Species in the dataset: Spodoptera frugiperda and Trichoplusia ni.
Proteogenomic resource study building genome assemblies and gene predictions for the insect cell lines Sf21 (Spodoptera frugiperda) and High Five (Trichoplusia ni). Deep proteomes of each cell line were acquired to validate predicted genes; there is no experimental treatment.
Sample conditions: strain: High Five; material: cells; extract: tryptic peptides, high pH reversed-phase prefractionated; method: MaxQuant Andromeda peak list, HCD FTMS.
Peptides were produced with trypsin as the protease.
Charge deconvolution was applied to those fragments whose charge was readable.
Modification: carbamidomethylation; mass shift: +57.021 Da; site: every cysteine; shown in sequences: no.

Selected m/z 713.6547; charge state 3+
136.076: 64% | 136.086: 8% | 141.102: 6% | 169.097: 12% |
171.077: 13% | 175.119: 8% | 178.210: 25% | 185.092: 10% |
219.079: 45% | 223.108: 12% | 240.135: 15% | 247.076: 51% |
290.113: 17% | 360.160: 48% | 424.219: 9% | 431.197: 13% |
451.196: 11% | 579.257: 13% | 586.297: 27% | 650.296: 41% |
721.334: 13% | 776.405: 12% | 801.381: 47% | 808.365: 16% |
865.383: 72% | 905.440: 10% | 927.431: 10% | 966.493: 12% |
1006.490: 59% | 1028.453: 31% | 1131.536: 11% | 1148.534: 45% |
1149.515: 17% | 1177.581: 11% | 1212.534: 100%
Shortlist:
#1 DMLAEQPAAPSYGSAAQM[+15.9949]ER (99%)
Modifications: oxidation on M18 | Calculated monoisotopic mass: 2137.9409 Da | Precursor error: +0.7 ppm | Intensity explained: 72% | Cleavages seen: 12 of 19 | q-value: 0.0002 | Measured neutral mass: 2137.942 Da | Order not shown by the fragments: D1-M2, E5-A9, P10-S11, M18-E19
Marked peaks: imm Y at 136.076; internal PA-CO at 141.102; internal PA at 169.097; y_1 at 175.119; internal PS at 185.092; a_2 at 219.079; internal PAA at 240.135; b_2 at 247.076; b_3 at 360.160; internal PAAPS at 424.219; b_4 at 431.197; y_3 at 451.196; y_4 at 579.257; y_5-CH4SO at 586.297; y_5 at 650.296; y_6 at 721.334; y_7 at 808.365; y_8 at 865.383; b_9 at 927.431; y_9 at 1028.453; y_11-CH4SO at 1148.534; y_11 at 1212.534